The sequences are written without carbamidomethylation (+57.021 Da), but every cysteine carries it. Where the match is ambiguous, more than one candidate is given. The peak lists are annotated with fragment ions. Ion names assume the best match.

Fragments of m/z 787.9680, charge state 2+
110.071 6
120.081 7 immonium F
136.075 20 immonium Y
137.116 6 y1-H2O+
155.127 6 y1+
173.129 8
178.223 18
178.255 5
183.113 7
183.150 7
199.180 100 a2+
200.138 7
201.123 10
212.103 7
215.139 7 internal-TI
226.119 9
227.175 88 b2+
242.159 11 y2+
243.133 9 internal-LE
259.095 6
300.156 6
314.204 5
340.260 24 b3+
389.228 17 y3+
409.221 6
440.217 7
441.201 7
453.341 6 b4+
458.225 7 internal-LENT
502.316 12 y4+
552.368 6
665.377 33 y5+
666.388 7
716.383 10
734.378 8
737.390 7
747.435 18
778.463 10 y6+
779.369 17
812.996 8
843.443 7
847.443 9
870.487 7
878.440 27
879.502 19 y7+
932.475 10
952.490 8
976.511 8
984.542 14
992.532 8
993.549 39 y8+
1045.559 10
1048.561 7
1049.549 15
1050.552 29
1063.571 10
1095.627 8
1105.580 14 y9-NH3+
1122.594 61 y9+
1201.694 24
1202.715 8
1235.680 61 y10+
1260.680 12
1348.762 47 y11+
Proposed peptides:
- LIILENTIYLFSK[+8.0142] 0.99
Molecular formula: C70[13C]6H123N13[15N]2O20
Calculated mass: 1573.9211 Da
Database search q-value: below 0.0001
Source protein: Methylcrotonoyl-CoA carboxylase subunit alpha, mitochondrial (MCCC1, Q96RQ3)
Position in protein: 611-623
Order not shown by the fragments: none

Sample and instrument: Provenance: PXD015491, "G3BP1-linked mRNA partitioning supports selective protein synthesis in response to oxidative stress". The sample was sourced from Homo sapiens. Conditions of this sample: strain: PC-3; material: cells; extract: streptavidin pull-down of APEX-biotinylated proteins; silac mix: light empty-vector APEX control and heavy APEX-G3BP1. Protease used: trypsin. MS/MS on Orbitrap Fusion Lumos, fragmentation by HCD.